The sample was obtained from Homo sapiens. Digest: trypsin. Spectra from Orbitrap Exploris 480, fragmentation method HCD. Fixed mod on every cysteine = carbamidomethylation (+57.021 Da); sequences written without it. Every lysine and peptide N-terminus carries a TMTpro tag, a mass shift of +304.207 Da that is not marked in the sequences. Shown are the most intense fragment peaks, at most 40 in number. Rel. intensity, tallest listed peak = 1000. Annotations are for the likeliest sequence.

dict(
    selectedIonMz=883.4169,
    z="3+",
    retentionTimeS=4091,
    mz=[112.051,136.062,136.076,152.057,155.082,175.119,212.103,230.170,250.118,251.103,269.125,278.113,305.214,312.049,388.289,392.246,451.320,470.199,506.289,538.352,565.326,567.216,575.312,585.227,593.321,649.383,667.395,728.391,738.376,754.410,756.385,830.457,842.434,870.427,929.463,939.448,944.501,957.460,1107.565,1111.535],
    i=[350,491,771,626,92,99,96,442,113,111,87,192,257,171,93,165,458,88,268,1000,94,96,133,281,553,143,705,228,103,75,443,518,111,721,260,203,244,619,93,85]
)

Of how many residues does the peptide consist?
It contains 20 residues.

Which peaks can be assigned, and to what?
451.320 = y1 +K | 538.352 = y2 +S | 667.395 = y3 +E | 830.457 = y4 +Y | 944.501 = y5 +N | 1107.565 = y6 +Y | 392.246 = b1 +S | 506.289 = b2 +N | 593.321 = b3 +S | 756.385 = b4 +Y | 870.427 = b5 +N | 957.460 = b6 +S | 1111.535 = b8 +PG | 649.383 = y3-H2O | 575.312 = b3-H2O | 738.376 = b4-H2O | 939.448 = b6-H2O | 565.326 = a3 | 728.391 = a4 | 842.434 = a5 | 929.463 = a6 | 155.082 = int(PG) | 212.103 = int(PGG) | 250.118 = int(YN-CO) | 251.103 = int(SY) | 269.125 = int(PGGG) | 278.113 = int(YN) | 136.076 = Imm-Y | 305.214 = whole tag

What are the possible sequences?
SNSYNSPGGGGGSDYNYESK (prob. 99%)

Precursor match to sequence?
Calculation gives m/z 883.4167, hence an error of +0.2 ppm.

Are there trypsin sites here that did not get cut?
There are none.

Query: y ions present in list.
y1, y2, y3, y4, y5 and y6.